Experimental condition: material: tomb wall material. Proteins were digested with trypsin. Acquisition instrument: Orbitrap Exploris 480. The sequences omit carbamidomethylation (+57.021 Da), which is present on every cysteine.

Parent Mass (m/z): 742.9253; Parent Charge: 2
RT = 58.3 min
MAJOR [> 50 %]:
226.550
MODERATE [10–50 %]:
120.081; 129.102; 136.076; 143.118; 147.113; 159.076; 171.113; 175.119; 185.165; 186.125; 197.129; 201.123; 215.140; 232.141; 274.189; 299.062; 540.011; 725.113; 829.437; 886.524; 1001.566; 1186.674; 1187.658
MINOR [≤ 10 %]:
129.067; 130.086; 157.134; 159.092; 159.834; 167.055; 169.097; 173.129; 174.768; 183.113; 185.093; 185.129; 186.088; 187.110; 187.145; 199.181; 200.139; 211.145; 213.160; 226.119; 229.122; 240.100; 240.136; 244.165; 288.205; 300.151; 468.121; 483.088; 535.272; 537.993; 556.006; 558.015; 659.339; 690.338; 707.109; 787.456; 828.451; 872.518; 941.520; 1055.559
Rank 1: GAGLGKDVLLITDGR [50%]; alternatively GAGLGKDVLLLTDGR [50%]
I/L variants: identical fragment masses.
Peak annotations for the first candidate: 129.067 [b2]; 175.119 [y1]; 186.088 [b3]; 232.141 [y2]; 787.456 [y7]; 886.524 [y8]; 1001.566 [y9]; 1186.674 [y11]